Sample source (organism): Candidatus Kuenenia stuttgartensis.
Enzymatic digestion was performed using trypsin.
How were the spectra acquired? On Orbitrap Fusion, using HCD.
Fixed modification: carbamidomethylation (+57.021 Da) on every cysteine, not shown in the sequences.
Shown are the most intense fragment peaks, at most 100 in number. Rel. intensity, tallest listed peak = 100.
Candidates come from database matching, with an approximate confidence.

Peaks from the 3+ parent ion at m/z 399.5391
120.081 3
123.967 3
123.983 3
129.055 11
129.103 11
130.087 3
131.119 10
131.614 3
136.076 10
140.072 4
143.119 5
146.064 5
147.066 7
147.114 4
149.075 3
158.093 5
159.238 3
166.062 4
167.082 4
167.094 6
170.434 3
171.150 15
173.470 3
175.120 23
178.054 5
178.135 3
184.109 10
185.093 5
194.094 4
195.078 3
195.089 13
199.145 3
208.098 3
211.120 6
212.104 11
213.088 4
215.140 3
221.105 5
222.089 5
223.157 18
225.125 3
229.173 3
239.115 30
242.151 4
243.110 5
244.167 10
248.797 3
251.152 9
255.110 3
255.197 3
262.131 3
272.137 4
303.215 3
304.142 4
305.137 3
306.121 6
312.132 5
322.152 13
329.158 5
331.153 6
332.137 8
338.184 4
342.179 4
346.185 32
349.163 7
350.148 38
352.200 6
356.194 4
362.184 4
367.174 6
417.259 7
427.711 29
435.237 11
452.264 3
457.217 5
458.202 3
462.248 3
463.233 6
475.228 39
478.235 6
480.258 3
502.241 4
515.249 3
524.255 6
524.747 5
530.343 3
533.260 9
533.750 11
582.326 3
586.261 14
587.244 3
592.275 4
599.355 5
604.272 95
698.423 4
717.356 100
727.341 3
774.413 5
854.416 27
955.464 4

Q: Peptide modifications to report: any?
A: No, none to report.

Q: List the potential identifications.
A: {"IQTHIEEGNR": 0.99}

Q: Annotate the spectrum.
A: 717.356 y6; 604.272 y5; 475.228 y4; 346.185 y3; 239.115 int. TH; 427.711 y7^2+; 854.416 y7; 175.120 y1; 223.157 int. HI-28; 586.261 y5-18; 533.750 y9-17^2+; 533.260 y9-18^2+; 251.152 int. HI; 349.163 int. QTH-18; 367.174 int. QTH; 211.120 int. TH-28; 463.233 b4-17; 478.235 y8^2+; 352.200 int. THI; 329.158 y3-17; 457.217 y4-18; 158.093 y1-17; 221.105 int. TH-18; 272.137 y2-17; 242.151 b2; 955.464 y8; 458.202 y4-17; 587.244 y5-17; 225.125 b2-17; 452.264 a4; 480.258 b4; 462.248 b4-18

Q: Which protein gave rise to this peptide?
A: Sulfatase-modifying factor enzyme-like domain-containing protein (KsCSTR_17090, Q1Q231, Kuenenia stuttgartiensis), residues 131 to 140 (other genes whose proteins hold it: 1).

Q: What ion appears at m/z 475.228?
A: m/z 475.228 is labelled y4, which refers to the last 4 residues (EGNR), charge 1+.

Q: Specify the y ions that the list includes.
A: y1, y3, y4, y5, y6, y7 and y8.